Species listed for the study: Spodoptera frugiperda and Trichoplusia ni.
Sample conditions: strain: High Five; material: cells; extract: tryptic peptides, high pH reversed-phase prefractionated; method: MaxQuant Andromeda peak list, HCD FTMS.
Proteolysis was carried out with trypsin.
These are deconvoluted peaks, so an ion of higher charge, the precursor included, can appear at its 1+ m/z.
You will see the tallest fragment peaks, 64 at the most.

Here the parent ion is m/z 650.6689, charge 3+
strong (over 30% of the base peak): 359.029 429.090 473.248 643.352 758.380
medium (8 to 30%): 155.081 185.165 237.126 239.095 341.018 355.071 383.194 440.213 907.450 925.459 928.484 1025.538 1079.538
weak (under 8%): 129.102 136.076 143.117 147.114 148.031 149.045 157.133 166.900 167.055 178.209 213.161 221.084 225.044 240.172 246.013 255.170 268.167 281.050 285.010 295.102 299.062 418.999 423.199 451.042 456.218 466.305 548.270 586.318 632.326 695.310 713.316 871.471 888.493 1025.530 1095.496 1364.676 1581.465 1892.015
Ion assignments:
* 473.248 = y(4)
* 237.126 = y(4)++
* 643.352 = y(6)
* 758.380 = y(7)
* 871.471 = y(8)
* 928.484 = y(9)
* 1025.538 = y(10)
* 213.161 = b(2)
* 466.305 = b(5)
* 925.459 = b(10)
* 1079.538 = b(12)
* 1364.676 = b(15)
* 456.218 = y(4)-NH3
* 548.270 = y(11)-NH3++
* 907.450 = b(10)-H2O
* 185.165 = a(2)
* 155.081 = internal-GP
* 268.167 = internal-IGP
* 383.194 = internal-PVGE
* 440.213 = internal-PGLDG
Peptide call: VIGPVGEEGSPGLDGIP(ox)GQR 0.35
Observed mass: 1948.985 Da